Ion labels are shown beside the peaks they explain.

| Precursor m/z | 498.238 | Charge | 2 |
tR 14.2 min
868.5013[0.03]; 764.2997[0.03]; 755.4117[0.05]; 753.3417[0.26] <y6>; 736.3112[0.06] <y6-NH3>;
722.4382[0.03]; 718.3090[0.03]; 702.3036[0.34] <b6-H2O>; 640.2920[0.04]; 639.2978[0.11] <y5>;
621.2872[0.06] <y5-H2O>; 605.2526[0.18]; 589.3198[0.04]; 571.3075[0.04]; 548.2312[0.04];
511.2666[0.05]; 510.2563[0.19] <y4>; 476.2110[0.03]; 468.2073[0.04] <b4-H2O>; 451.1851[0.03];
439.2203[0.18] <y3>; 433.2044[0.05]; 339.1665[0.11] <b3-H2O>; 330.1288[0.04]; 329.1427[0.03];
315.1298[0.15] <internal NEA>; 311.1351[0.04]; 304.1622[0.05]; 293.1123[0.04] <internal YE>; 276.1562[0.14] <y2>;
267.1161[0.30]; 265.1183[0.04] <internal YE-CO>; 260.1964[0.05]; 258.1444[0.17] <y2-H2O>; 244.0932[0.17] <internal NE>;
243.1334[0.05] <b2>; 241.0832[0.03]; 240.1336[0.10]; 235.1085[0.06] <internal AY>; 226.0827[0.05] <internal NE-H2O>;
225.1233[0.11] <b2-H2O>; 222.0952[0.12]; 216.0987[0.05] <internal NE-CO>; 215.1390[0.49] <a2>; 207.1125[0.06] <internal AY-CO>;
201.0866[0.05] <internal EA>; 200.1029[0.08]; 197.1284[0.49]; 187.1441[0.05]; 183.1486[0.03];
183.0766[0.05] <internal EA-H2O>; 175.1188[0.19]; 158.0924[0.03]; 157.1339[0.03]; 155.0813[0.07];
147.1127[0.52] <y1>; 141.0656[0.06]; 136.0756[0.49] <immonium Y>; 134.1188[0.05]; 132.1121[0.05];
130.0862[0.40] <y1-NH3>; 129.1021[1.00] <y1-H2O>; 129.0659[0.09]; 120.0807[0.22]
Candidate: ELNEAYEK, probability 0.99
PTMs: none
Formula: C43H66N10O17
Calculated monoisotopic mass: 994.4607 Da
Bonds covered: 6 of 7

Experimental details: The protein sample was treated with trypsin for digestion. Spectra from Q Exactive HF, fragmentation method HCD.